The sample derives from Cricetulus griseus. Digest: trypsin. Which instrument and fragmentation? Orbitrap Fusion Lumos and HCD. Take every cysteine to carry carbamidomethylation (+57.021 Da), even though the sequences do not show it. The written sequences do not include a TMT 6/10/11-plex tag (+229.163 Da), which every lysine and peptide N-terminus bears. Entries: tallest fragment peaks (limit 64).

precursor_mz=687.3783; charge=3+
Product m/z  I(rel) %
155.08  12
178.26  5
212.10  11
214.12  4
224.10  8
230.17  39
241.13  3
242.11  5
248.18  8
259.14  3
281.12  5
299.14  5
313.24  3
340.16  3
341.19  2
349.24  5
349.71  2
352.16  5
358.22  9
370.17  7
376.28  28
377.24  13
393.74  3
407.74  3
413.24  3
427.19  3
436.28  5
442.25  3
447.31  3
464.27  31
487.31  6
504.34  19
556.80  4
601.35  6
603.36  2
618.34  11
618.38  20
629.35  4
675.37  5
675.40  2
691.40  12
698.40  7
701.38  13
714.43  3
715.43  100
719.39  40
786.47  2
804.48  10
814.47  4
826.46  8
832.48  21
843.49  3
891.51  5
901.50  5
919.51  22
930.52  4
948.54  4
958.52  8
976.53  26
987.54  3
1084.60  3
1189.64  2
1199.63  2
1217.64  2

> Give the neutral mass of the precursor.
2059.113 Da, found by subtracting 1.00728 from the m/z and multiplying the difference by 3.

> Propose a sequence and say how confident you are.
FSPGTLSGPGSQPNQK
Probability: 99%

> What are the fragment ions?
y4 (715.43), b5 (719.39), tag ion (230.17), b2 (464.27), y1 (376.28), b8 (976.53), b7 (919.51), b6 (832.48), y3 (618.38), y2 (504.34), b1 (377.24), b5-H2O (701.38), a5 (691.40), int(PG) (155.08), int(PN) (212.10), b4 (618.34), a6 (804.48), y4++ (358.22), b8-H2O (958.52), int(SPG-H2O) (224.10), y5-NH3 (826.46), int(PGSQ) (370.17), y4-NH3 (698.40), y3-NH3 (601.35), y2-NH3 (487.31), a2 (436.28), int(SPG) (242.11), a7 (891.51), b7-H2O (901.50), int(SGPG) (299.14), a1 (349.24), y6 (930.52), b6-H2O (814.47), a8 (948.54), int(QPN) (340.16), y5 (843.49), y7 (987.54), int(SQPN) (427.19), y8 (1084.60), b11 (1217.64), b11-H2O (1199.63), y4-NH3++ (349.71), a11 (1189.64)

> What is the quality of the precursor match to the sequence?
Against the calculated m/z of 687.3774, the error is +1.3 ppm.

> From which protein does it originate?
Zyxin (Zyx, A0A8C2L6K0), residues 271 to 286; number of other genes with the same peptide: 2.